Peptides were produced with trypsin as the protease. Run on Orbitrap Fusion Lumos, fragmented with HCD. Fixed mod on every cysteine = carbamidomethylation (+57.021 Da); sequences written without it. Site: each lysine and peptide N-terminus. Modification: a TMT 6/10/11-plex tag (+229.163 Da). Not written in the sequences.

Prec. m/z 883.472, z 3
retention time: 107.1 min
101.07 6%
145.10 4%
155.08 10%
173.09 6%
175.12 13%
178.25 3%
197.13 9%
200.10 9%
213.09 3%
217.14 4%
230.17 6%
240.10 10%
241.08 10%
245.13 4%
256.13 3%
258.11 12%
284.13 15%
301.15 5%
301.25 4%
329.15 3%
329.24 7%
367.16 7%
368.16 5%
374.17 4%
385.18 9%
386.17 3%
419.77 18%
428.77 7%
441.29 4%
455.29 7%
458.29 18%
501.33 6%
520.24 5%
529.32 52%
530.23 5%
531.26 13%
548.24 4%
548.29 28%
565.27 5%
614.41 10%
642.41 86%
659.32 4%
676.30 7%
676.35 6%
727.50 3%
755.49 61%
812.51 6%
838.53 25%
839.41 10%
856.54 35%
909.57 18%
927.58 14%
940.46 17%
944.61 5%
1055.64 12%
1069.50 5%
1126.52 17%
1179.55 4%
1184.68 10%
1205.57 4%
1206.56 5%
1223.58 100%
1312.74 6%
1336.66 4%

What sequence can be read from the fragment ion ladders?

The neutral mass is 2647.394 Da for the 3+ precursor at m/z 883.472.

The y ladder begins at 19.018 (water plus a proton) and is read from the C-terminus:
y1 175.12: +156.10 = R
y(n) 548.29: +373.17 = an open gap
y(n) 676.35: +128.06 = Q
y(n) 839.41: +163.06 = Y
y(n) 940.46: +101.05 = T
y(n) 1069.50: +129.04 = E
y(n) 1126.52: +57.02 = G
y(n) 1223.58: +97.06 = P
y(n) 1336.66: +113.08 = L/I
Step from the final y ion to the whole peptide (MH+): 1311.74 = an open gap

Beginning at a proton (1.007), read the b ions from the N-terminus:
b1 329.24: +328.23 = V with the terminal +229.16
b2 458.29: +129.05 = E
b3 529.32: +71.03 = A
b4 642.41: +113.09 = L/I
b5 755.49: +113.08 = L/I
b6 856.54: +101.05 = T
b7 927.58: +71.04 = A
b8 1055.64: +128.06 = Q
b9 1184.68: +129.04 = E
b10 1312.74: +128.06 = Q

Combined: VEALLTAQEQLPGETYQ<gap 373.17>R. These steps give only the mass of each gap. L = Leu or Ile.

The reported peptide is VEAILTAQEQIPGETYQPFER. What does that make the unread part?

373.17 Da is PFE, whose residues add up to 373.164.
The peptide's calculated mass is 2647.370 Da.

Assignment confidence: 0.99
Peak identities: 101.07 = imm(Q) | 145.10 = int(TA-CO) | 155.08 = int(PG) | 173.09 = int(TA) | 175.12 = y1 | 200.10 = int(AQ) | 217.14 = int(PF-CO) | 230.17 = intact tag | 240.10 = int(QE-H2O) | 245.13 = int(PF) | 258.11 = int(QE) | 284.13 = int(PGE) | 301.15 = int(TAQ) | 301.25 = a1 | 329.15 = int(AQE) | 329.24 = b1 | 368.16 = int(QEQ-H2O) | 374.17 = int(PFE) | 385.18 = int(PGET) | 386.17 = int(QEQ) | 458.29 = b2 | 501.33 = a3 | 529.32 = b3 | 531.26 = y4-NH3 | 548.24 = int(PGETY) | 548.29 = y4 | 614.41 = a4 | 642.41 = b4 | 659.32 = y5-NH3 | 676.30 = int(PGETYQ) | 676.35 = y5 | 727.50 = a5 | 755.49 = b5 | 838.53 = b6-H2O | 839.41 = y6 | 856.54 = b6 | 909.57 = b7-H2O | 927.58 = b7 | 940.46 = y7 | 1055.64 = b8 | 1069.50 = y8 | 1126.52 = y9 | 1184.68 = b9 | 1205.57 = y10-H2O | 1206.56 = y10-NH3 | 1223.58 = y10 | 1312.74 = b10 | 1336.66 = y11